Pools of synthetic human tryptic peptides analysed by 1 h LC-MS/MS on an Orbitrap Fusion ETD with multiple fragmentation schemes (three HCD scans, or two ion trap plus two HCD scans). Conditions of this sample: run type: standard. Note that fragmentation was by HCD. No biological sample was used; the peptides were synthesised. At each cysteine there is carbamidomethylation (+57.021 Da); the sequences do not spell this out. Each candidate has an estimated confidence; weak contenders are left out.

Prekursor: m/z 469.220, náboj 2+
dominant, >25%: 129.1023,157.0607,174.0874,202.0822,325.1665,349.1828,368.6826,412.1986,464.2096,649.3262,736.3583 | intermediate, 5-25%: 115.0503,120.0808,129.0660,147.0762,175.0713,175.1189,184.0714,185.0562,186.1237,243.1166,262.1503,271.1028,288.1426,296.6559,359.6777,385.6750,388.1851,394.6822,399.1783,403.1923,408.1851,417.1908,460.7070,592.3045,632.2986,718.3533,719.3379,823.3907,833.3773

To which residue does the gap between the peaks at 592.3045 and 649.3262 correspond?
Observed difference: 57.0217. Matching residue: glycine (G). Residue mass: 57.0215.

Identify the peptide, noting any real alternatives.
NSSGKDSSR (prob. 0.99)

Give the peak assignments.
m/z 175.1189: y1
m/z 262.1503: y2
m/z 349.1828: y3
m/z 464.2096: y4
m/z 592.3045: y5
m/z 296.6559: y5²⁺
m/z 649.3262: y6
m/z 325.1665: y6²⁺
m/z 736.3583: y7
m/z 368.6826: y7²⁺
m/z 823.3907: y8
m/z 412.1986: y8²⁺
m/z 202.0822: b2
m/z 288.1426: y5-NH3²⁺
m/z 632.2986: y6-NH3
m/z 718.3533: y7-H2O
m/z 719.3379: y7-NH3
m/z 359.6777: y7-H2O²⁺
m/z 403.1923: y8-H2O²⁺
m/z 184.0714: b2-H2O
m/z 185.0562: b2-NH3
m/z 271.1028: b3-H2O
m/z 174.0874: a2
m/z 460.7070: precursor-NH3²⁺
m/z 147.0762: internal SS-CO
m/z 157.0607: internal SS-H2O
m/z 175.0713: internal SS
m/z 186.1237: internal GK
m/z 388.1851: internal SGKD

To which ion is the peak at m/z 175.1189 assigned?
At m/z 175.1189 the ion is y1, which denotes the last residue (R), charge 1+.

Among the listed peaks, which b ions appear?
b2.

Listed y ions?
y1, y2, y3, y4, y5, y6, y7 and y8.